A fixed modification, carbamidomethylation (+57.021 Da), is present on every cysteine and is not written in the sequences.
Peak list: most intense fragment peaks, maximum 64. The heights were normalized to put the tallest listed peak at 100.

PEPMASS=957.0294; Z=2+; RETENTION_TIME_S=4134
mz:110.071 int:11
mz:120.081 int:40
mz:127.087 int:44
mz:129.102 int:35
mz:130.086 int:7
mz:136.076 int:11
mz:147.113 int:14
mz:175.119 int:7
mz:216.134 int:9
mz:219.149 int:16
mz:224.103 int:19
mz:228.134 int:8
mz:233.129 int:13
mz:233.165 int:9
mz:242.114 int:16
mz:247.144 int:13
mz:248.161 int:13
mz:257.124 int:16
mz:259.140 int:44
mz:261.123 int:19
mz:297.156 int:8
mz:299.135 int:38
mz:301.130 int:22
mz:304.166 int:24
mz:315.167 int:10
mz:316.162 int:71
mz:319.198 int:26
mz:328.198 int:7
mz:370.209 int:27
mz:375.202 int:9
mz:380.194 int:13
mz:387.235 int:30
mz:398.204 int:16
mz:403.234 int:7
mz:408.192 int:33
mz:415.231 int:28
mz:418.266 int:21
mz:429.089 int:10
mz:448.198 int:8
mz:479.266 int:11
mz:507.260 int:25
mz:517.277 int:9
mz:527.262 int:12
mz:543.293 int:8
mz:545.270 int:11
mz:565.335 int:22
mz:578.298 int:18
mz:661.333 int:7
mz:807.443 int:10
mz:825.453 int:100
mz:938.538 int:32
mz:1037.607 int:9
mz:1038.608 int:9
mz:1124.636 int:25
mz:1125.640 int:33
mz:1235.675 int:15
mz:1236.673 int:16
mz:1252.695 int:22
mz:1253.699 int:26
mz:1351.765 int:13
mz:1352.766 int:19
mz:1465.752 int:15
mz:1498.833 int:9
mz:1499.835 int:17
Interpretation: (+43.01)-SKGVFVQSVLPYFVATK (very likely)
Elemental formula: C91H141N21O24
Calculated monoisotopic mass: 1912.0458 Da
Protein's organism: Homo sapiens
Measured neutral mass: 1912.044 Da
Marked peaks: 120.081: F immonium, 129.102: y(1)-H2O, 130.086: y(1)-NH3, 136.076: Y immonium, 147.113: y(1), 219.149: VF-CO internal, 228.134: VQ internal, 233.129: PY-CO internal, 242.114: b(2)-NH3, 247.144: VF internal, 248.161: y(2), 259.140: b(2), 261.123: PY internal, 297.156: VQS-H2O internal, 299.135: b(3)-NH3, 304.166: GVF internal, 315.167: VQS internal, 316.162: b(3), 319.198: y(3), 375.202: FVQ internal, 387.235: a(4), 398.204: b(4)-NH3, 403.234: GVFV internal, 408.192: PYF internal, 415.231: b(4), 418.266: y(4), 479.266: b(9)-H2O²⁺, 507.260: PYFV internal, 545.270: b(5)-NH3, 565.335: y(5), 578.298: PYFVA internal, 807.443: y(7)-H2O, 825.453: y(7), 938.538: y(8), 1037.607: y(9), 1038.608: y(9) M+1, 1124.636: y(10), 1125.640: y(10) M+1, 1235.675: y(11)-NH3, 1236.673: y(11)-NH3 M+1, 1252.695: y(11), 1253.699: y(11) M+1, 1351.765: y(12), 1352.766: y(12) M+1, 1498.833: y(13)

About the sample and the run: Biological source: Homo sapiens. Conditions of this sample: clinical group: histologically normal; time: adult; material: adrenal gland; extract: SDS-PAGE gel protein fractionation; method: gel fractionation, LTQ Orbitrap Velos; fraction: 16. Digest: trypsin. The fragments were produced by HCD.